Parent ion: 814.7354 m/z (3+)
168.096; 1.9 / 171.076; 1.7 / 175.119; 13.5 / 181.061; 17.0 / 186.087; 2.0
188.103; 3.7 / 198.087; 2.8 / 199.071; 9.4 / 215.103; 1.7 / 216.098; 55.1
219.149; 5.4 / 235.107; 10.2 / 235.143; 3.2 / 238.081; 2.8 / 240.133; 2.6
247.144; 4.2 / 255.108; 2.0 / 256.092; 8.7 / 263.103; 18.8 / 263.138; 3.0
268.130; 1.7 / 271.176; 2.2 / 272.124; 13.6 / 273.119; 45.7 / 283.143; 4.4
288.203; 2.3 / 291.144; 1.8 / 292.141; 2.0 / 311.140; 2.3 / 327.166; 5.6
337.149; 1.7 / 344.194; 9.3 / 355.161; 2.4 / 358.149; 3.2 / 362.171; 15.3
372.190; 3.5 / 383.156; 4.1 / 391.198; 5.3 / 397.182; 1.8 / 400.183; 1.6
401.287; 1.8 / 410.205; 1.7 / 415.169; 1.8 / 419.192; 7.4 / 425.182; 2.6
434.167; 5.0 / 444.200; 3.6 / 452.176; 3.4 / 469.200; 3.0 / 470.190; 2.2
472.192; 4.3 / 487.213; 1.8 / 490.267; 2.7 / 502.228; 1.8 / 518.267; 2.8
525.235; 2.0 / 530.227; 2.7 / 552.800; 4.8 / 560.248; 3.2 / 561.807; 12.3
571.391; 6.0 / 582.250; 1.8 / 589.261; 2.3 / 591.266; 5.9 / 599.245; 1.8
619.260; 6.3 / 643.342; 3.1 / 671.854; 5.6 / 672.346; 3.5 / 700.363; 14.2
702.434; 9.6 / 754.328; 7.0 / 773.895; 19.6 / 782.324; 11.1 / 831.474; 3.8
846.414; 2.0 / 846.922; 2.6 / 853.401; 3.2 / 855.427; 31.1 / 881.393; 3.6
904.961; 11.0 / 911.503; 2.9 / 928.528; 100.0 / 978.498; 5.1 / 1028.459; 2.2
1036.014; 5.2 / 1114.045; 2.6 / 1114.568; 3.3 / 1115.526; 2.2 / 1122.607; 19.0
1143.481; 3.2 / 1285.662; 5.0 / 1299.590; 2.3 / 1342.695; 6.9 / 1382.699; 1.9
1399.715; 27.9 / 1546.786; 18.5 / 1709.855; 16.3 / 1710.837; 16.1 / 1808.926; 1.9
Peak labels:
| m/z | ion |
|---|---|
| 175.119 | y1 +R |
| 288.203 | y2 +L |
| 401.287 | y3 +L |
| 571.391 | y5 +GL |
| 702.434 | y6 +M |
| 831.474 | y7 +E |
| 928.528 | y8 +P |
| 1122.607 | y9 +H(cam) |
| 561.807 | y9++ |
| 1285.662 | y10 +Y |
| 643.342 | y10++ |
| 1342.695 | y11 +G |
| 671.854 | y11++ |
| 1399.715 | y12 +G |
| 700.363 | y12++ |
| 1546.786 | y13 +F |
| 773.895 | y13++ |
| 1709.855 | y14 +Y |
| 855.427 | y14++ |
| 1808.926 | y15 +V |
| 904.961 | y15++ |
| 978.498 | y16++ +F |
| 1036.014 | y17++ +D |
| 1114.045 | y19++ +GV |
| 216.098 | b2 +SQ |
| 273.119 | b3 +G |
| 372.190 | b4 +V |
| 487.213 | b5 +D |
| 271.176 | y2-NH3 |
| 911.503 | y8-NH3 |
| 552.800 | y9-H2O++ |
| 1382.699 | y12-NH3 |
| 846.414 | y14-H2O++ |
| 846.922 | y14-NH3++ |
| 198.087 | b2-H2O |
| 199.071 | b2-NH3 |
| 255.108 | b3-H2O |
| 256.092 | b3-NH3 |
| 355.161 | b4-NH3 |
| 469.200 | b5-H2O |
| 470.190 | b5-NH3 |
| 188.103 | a2 |
| 344.194 | a4 |
| 186.087 | QG internal |
| 215.103 | VD internal |
| 219.149 | FV-CO internal |
| 235.107 | DF-CO internal |
| 235.143 | VY-CO internal |
| 247.144 | FV internal |
| 263.103 | DF internal |
| 263.138 | VY internal |
| 272.124 | GVD internal |
| 283.143 | YF-CO internal |
| 292.141 | H(cam)P internal |
| 311.140 | YF internal |
| 358.149 | YH(cam) internal |
| 362.171 | VDF internal |
| 400.183 | QGVD internal |
| 410.205 | FVY internal |
| 419.192 | GVDF internal |
| 425.182 | YFGG internal |
| 472.192 | GGYH(cam) internal |
| 525.235 | DFVY internal |
Suggested sequence: SQGVDFVYFGGYH(cam)PEMGLLLR [90%]
Modified residues: carbamidomethylation on H13
Chemical formula: C113H164N28O31S
Precursor mass error: +0.2 ppm
Intensity explained: 80%
Bonds covered: 18 of 20
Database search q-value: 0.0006
From protein: Leucine/isoleucine/valine transporter subunit, periplasmic-binding component of ABC superfamily (livK1, Q1LKG9)
Residues: 220-240
Observed mass: 2441.184 Da
Order not fixed by the main ion series: S1-Q2, G17-L18

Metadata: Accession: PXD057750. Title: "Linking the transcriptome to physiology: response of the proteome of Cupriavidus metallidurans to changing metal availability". The sample was prepared from Cupriavidus metallidurans CH34. The enzyme used for digestion was trypsin. How were the spectra acquired? On Orbitrap Exploris 480, using HCD.